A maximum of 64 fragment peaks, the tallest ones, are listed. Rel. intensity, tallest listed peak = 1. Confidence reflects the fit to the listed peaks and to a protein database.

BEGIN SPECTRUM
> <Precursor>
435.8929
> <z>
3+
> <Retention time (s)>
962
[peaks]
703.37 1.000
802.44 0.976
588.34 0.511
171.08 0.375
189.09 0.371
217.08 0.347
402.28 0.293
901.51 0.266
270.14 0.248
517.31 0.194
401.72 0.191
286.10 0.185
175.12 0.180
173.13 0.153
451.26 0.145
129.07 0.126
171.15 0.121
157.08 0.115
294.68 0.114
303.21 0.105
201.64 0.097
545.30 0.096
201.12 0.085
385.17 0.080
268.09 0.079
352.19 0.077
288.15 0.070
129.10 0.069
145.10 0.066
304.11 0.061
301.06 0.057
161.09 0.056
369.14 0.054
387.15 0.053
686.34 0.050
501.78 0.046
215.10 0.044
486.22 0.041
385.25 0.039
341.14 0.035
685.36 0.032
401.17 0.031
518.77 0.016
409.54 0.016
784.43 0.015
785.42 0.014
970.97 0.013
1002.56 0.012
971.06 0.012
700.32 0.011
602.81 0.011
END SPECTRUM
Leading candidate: TDSTVVDADVKR
Confidence in the match: confident
Theoretical neutral mass: 1304.6572 Da; Explained intensity: 83%; Cleavages seen: 11 of 11; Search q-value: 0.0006; Observed mass: 1304.657 Da; Order not fixed by the main ion series: none
Annotation: 173.13 int. TV-CO, 175.12 y1, 189.09 a2, 201.12 int. TV, 201.64 y3^2, 215.10 int. VD, 217.08 b2, 270.14 int. STV-H2O, 286.10 b3-H2O, 288.15 int. STV, 294.68 y5^2, 303.21 y2, 304.11 b3, 352.19 y6^2, 385.25 y3-NH3, 387.15 b4-H2O, 401.17 int. VDAD, 401.72 y7^2, 402.28 y3, 451.26 y8^2, 486.22 b5-H2O, 501.78 y9^2, 517.31 y4, 545.30 y10^2, 588.34 y5, 602.81 y11^2, 685.36 y6-H2O, 686.34 y6-NH3, 700.32 b7-H2O, 703.37 y6, 784.43 y7-H2O, 785.42 y7-NH3, 802.44 y7, 901.51 y8, 1002.56 y9

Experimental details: The sample was prepared from Spironucleus salmonicida. Sample details: extract: native anti-HA co-immunoprecipitation eluate. The peptides result from digestion with trypsin. The mass spectrometer used for acquisition was Orbitrap Fusion Lumos.